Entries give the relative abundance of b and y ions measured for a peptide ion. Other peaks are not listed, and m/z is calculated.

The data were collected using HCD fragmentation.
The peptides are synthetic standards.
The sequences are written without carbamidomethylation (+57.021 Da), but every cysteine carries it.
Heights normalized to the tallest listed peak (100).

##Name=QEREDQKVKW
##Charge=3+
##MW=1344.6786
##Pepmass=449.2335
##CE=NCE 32
Mass|abundance|assignment
205.097|38.4|y1
258.108|1.2|b2
280.681|4.7|y4++
333.192|37.2|y2
344.711|14.0|y5++
402.224|2.3|y6++
414.210|2.3|b3
432.261|19.8|y3
457.720|3.5|b7++
507.254|16.3|b8++
543.252|8.1|b4
544.796|7.0|y8++
560.355|15.1|y4
571.302|19.8|b9++
609.317|11.6|y9++
658.279|100.0|b5
688.414|3.5|y5
786.338|17.4|b6
914.433|9.3|b7
1013.501|7.0|b8

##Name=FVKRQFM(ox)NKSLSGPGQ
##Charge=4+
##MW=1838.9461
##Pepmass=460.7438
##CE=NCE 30
Mass|abundance|assignment
147.076|100.0|y1
204.098|18.5|y2
247.144|24.1|b2
301.151|9.3|y3
465.924|3.7|b11+++
477.255|14.8|b7++
494.934|3.7|b12+++
513.942|55.6|b13+++
534.276|14.8|b8++
546.292|24.1|b14+++
558.288|5.6|y6
565.300|40.7|b15+++
598.324|18.5|b9++
641.840|14.8|b10++
698.382|11.1|b11++
741.898|7.4|b12++
770.409|59.3|b13++
953.503|3.7|b7

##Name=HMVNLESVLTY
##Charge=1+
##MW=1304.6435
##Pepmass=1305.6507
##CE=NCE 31
Mass|abundance|assignment
269.107|100.0|b2
283.129|2.0|y2
368.175|54.0|b3
396.213|3.0|y3
482.218|58.0|b4
495.281|3.0|y4
582.313|1.0|y5
595.302|74.0|b5
724.345|77.0|b6
811.377|57.0|b7
910.445|54.0|b8
1023.529|39.0|b9
1124.577|12.0|b10

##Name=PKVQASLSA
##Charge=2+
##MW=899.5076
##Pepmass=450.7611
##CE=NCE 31
Mass|abundance|assignment
177.087|100.0|y2
226.155|21.0|b2
290.171|4.0|y3
325.223|7.0|b3
406.237|6.0|b8++
453.282|7.0|b4
524.319|10.0|b5
611.351|26.0|b6
724.435|34.0|b7
811.467|6.0|b8

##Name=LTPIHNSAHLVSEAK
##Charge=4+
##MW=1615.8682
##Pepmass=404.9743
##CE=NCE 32
Mass|abundance|assignment
147.113|52.0|y1
215.139|48.0|b2
218.150|100.0|y2
347.193|11.0|y3
392.222|21.0|y7++
398.207|29.0|y11+++
427.740|2.0|y8++
434.225|65.0|y4
435.902|9.0|y12+++
468.253|24.0|y13+++
471.256|10.0|y9++
486.257|10.0|b9++
501.935|6.0|y14+++
528.278|23.0|y10++
533.293|68.0|y5
596.807|95.0|y11++
646.377|59.0|y6
653.349|13.0|y12++
701.875|2.0|y13++
783.436|22.0|y7
854.473|8.0|y8
941.505|19.0|y9
1055.548|33.0|y10